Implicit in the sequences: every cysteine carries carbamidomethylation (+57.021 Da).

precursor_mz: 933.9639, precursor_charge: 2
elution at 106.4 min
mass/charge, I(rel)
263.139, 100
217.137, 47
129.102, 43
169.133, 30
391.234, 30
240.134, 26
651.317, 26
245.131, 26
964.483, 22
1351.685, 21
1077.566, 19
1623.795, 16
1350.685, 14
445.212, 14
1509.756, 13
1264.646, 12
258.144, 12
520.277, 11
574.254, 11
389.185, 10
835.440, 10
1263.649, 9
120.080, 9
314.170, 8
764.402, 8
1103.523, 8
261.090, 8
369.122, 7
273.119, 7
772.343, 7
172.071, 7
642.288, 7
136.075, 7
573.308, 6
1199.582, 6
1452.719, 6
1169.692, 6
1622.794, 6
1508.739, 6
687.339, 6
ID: LMNGTSWIEALMEKPF
Confidence: almost certain, 99%
Mods: none
Precursor mass error: +4.1 ppm
Cleavages seen: 12 of 15
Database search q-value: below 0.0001
Organism: Homo sapiens
Order not shown by the fragments: L1-M2, G4-T5, P15-F16
Fragment assignments: 120.080 immonium F, 172.071 int. NG, 217.137 a2, 240.134 int. EK-H2O, 245.131 b2, 258.144 int. EK, 261.090 int. ME, 263.139 y2, 273.119 int. NGT, 314.170 int. IEA, 389.185 int. MEK, 391.234 y3, 445.212 int. EALM, 520.277 y4, 651.317 y5, 764.402 y6, 772.343 b7-H2O, 835.440 y7, 964.483 y8, 1077.566 y9, 1103.523 b10, 1199.582 b11-NH3, 1263.649 y10, 1264.646 y10 13C, 1350.685 y11, 1351.685 y11 13C, 1508.739 y13, 1622.794 y14

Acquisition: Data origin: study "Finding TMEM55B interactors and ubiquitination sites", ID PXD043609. This one is from Homo sapiens. Digestion of the proteins employed trypsin. Peptides were fragmented with HCD and the spectra were recorded on Orbitrap Fusion Lumos.